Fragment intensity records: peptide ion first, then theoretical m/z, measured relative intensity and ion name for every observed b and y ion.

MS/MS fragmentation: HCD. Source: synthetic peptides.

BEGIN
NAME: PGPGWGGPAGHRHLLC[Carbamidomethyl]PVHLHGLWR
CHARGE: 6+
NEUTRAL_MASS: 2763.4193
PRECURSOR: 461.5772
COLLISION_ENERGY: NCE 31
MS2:
155.0815(5977) = b2
175.1190(3408) = y1
252.1343(1064) = b3
309.1557(6978) = b4
334.6850(6987) = y5++
361.1983(2054) = y2
391.2270(3186) = y6++
459.7565(6606) = y7++
495.2350(1421) = b5
509.2907(1273) = y8++
531.3038(9351) = y4
552.2565(2081) = b6
557.8171(8291) = y9++
609.2780(1110) = b7
637.8324(3606) = y10++
644.3530(2998) = y15+++
663.3602(6353) = y16+++
668.3627(10000) = y5
687.0392(5767) = y17+++
694.3745(3931) = y11++
719.3901(1317) = y18+++
745.3815(1598) = b21+++
757.4045(1718) = y20+++
781.4468(3943) = y6
918.5057(3296) = y7
1114.6268(1295) = y9
END

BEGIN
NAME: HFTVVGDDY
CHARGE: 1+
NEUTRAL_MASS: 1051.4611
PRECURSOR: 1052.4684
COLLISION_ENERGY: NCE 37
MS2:
182.0812(247) = y1
285.1346(10000) = b2
297.1081(343) = y2
386.1823(2407) = b3
485.2507(618) = b4
568.2249(99) = y5
584.3191(116) = b5
END

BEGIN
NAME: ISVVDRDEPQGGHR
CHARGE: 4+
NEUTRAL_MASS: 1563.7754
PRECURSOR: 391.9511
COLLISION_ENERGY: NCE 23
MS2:
175.1190(275) = y1
201.1234(1315) = b2
213.6140(381) = y4++
312.1779(211) = y2
326.1697(2463) = y6++
369.1993(313) = y3
389.5148(167) = y10+++
390.6910(139) = y7++
422.5376(1693) = y11+++
426.2208(3054) = y4
455.5604(3333) = y12+++
457.7325(359) = b8++
484.5710(5649) = y13+++
526.2550(473) = y9++
554.2794(646) = y5
583.7685(2881) = y10++
633.3027(10000) = y11++
651.3322(490) = y6
682.8369(122) = y12++
END

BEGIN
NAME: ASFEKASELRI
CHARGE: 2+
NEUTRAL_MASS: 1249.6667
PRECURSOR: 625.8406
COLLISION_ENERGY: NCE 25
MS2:
401.2871(5205) = y3
408.7505(1525) = y7++
435.1874(2598) = b4
473.2718(1464) = y8++
546.8060(8564) = y9++
560.2933(3057) = b10++
563.2824(1649) = b5
590.3220(3733) = y10++
617.3617(8462) = y5
634.3195(2474) = b6
688.3988(10000) = y6
816.4938(6167) = y7
850.3941(1810) = b8
945.5364(2639) = y8
END

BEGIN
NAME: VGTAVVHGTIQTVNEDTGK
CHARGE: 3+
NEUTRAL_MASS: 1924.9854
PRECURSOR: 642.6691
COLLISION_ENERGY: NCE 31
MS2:
147.1128(2566) = y1
157.0972(3347) = b2
204.1343(1483) = y2
258.1448(1783) = b3
305.1819(3679) = y3
329.1819(1720) = b4
381.6851(663) = y7++
420.2089(2260) = y4
428.2504(935) = b5
432.2089(351) = y8++
468.2691(461) = b10++
496.2382(453) = y9++
532.2984(453) = b11++
549.2515(1760) = y5
582.8222(413) = b12++
663.2944(10000) = y6
700.3442(3652) = y13++
749.8784(1854) = y14++
762.3629(4299) = y7
799.4127(2054) = y15++
822.4468(1432) = b9
834.9312(2312) = y16++
863.4105(8086) = y8
885.4550(3044) = y17++
913.9658(6323) = y18++
935.5309(1637) = b10
991.4691(2969) = y9
1063.5895(601) = b11
1104.5531(602) = y10
1164.6372(437) = b12
1205.6008(462) = y11
1262.6223(1593) = y12
1399.6812(657) = y13
END

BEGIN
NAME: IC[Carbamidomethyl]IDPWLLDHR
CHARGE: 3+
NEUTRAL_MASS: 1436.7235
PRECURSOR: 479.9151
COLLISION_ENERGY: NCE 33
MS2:
156.5926(151) = y2++
175.1190(1807) = y1
270.6481(351) = y4++
274.1220(3232) = b2
312.1779(10000) = y2
327.1901(175) = y5++
387.2061(206) = b3
420.2298(370) = y6++
427.2048(1490) = y3
468.7561(3091) = y7++
502.2330(1010) = b4
526.2696(828) = y8++
540.2889(3921) = y4
599.2858(824) = b5
653.3729(3643) = y5
662.8270(343) = y10++
785.3651(736) = b6
839.4523(1307) = y6
936.5050(3447) = y7
1051.5320(1353) = y8
END

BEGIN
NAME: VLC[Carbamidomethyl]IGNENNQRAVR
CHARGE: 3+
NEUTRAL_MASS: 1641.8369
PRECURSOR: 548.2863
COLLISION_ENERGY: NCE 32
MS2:
175.1190(652) = y1
213.1598(980) = b2
274.1874(81) = y2
315.1957(16) = y5++
345.2245(161) = y3
372.2172(72) = y6++
373.1904(793) = b3
429.2386(506) = y7++
486.2745(14) = b4
493.7599(238) = y8++
501.3256(21) = y4
550.7814(508) = y9++
579.2921(6919) = y10++
629.3842(21) = y5
635.8342(4932) = y11++
715.8495(10000) = y12++
772.3915(1302) = y13++
857.4700(36) = y7
1142.5259(16) = b10
1157.5770(39) = y10
END

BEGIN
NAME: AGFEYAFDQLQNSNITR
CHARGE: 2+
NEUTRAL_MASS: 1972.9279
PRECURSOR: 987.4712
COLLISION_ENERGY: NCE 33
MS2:
175.1190(2629) = y1
276.1343(3894) = b3
276.1666(2920) = y2
405.1768(2405) = b4
568.2402(1824) = b5
590.3256(3064) = y5
704.3686(5063) = y6
832.4272(5259) = y7
945.5112(4875) = y8
1073.5698(6221) = y9
1188.5967(7891) = y10
1335.6652(10000) = y11
1406.7023(9004) = y12
1569.7656(2137) = y13
END

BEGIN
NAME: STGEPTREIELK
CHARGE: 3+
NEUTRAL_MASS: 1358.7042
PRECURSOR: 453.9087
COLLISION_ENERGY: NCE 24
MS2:
147.1128(268) = y1
189.0870(1241) = b2
246.1084(45) = b3
260.1969(842) = y2
375.1510(89) = b4
389.2395(63) = y3
493.2875(2189) = y8++
502.3235(62) = y4
550.7646(18) = b10++
557.8088(374) = y9++
586.3195(10000) = y10++
636.8433(1376) = y11++
985.5677(111) = y8
END

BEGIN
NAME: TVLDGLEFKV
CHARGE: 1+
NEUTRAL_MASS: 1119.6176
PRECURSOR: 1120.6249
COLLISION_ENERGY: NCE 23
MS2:
522.2922(2761) = y4
692.3978(10000) = y6
728.3825(5542) = b7
807.4247(1904) = y7
875.4509(5605) = b8
920.5088(2126) = y8
1003.5459(6426) = b9
END

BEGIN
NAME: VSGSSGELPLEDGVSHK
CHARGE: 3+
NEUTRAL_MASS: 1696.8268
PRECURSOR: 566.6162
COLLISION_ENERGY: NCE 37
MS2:
147.1128(994) = y1
187.1077(2286) = b2
284.1717(6348) = y2
371.2037(2566) = y3
491.2536(2335) = y9++
527.2936(3315) = y5
642.3206(2181) = y6
717.3414(727) = b8
771.3632(2874) = y7
884.4472(1353) = y8
981.5000(10000) = y9
1094.5841(1011) = y10
END